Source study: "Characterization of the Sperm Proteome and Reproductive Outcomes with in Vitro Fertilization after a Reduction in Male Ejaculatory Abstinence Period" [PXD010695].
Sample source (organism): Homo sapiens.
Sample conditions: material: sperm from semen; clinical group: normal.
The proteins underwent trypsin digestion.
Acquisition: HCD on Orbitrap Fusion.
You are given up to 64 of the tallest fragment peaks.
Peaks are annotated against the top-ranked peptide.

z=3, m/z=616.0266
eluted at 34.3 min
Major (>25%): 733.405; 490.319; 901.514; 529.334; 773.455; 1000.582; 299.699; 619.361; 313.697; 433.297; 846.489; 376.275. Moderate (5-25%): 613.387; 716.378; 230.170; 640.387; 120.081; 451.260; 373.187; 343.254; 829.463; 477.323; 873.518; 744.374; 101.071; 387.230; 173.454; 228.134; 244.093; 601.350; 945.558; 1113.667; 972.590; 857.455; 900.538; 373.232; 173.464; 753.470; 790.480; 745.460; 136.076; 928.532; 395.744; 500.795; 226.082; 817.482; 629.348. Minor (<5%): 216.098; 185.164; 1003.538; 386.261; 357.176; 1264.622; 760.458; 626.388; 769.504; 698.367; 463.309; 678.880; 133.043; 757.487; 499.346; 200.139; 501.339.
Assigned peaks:
- y_1 +K(tmt), 376.275
- y_2 +G, 433.297
- y_3 +G, 490.319
- y_4 +E, 619.361
- y_5 +N, 733.405
- y_6 +I, 846.489
- y_7 +V, 945.558
- b_1 +(tmt)-L, 343.254
- b_2 +W, 529.334
- b_3 +P, 626.388
- b_4 +F, 773.455
- b_5 +Q, 901.514
- b_6 +V, 1000.582
- b_7 +I, 1113.667
- y_4-H2O, 601.350
- y_5-NH3, 716.378
- y_6-NH3, 829.463
- y_7-NH3, 928.532
- a_2, 501.339
- a_4, 745.460
- a_5, 873.518
- a_6, 972.590
- internal QV-CO, 200.139
- internal NE-CO, 216.098
- internal NE-H2O, 226.082
- internal QV, 228.134
- internal NE, 244.093
- internal INE, 357.176
- internal PFQ, 373.187
- Q immonium, 101.071
- F immonium, 120.081
- cleaved tag, 230.170
Best match: (tmt)-LWPFQVINEGGK(tmt)
Confidence in the match: near certain
Other contenders: none in contention
Modifications: a TMT 6/10/11-plex tag on the N-terminus and a TMT 6/10/11-plex tag on K12
Precursor error: +1.4 ppm
Intensity explained: 72%
Organism: Homo sapiens
Measured neutral mass: 1845.058 Da
Order not shown by the fragments: none